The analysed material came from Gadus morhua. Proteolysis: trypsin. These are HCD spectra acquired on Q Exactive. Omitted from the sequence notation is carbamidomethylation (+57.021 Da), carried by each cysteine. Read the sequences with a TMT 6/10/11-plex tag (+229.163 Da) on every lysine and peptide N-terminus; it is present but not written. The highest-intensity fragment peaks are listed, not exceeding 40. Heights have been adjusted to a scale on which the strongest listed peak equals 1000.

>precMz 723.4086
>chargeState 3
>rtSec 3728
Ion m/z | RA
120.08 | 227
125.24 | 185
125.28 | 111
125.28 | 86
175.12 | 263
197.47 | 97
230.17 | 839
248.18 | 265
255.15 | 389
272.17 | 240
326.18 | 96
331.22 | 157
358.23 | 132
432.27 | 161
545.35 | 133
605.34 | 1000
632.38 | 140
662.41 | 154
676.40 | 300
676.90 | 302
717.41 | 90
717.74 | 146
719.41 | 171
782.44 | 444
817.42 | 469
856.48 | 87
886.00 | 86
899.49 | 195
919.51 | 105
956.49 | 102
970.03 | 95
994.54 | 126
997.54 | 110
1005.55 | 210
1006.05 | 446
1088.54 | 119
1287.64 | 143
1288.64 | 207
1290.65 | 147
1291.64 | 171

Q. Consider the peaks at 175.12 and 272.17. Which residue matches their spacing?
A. The spacing of 97.05 matches proline (P), whose residue mass is 97.05.

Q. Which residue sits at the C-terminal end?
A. Residue: arginine (R).

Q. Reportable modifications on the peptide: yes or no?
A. Nope.

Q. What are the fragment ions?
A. 175.12 is y1, 272.17 is y2, 605.34 is y5, 817.42 is y7, 919.51 is y14++, 331.22 is b1, 432.27 is b2, 545.35 is b3, 632.38 is b4, 719.41 is b5, 994.54 is b7, 676.40 is b8++, 782.44 is b10++, 899.49 is b12++, 255.15 is y2-NH3, 717.41 is parent-H2O+++, 717.74 is parent-NH3+++, 120.08 is imm(F), 230.17 is intact tag, 676.90 is b8++ isotope

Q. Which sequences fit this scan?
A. TTLSSFQKPDFSVPR 0.99

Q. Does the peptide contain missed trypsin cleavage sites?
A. None were missed.

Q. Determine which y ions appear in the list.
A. y1, y2, y5, y7 and y14.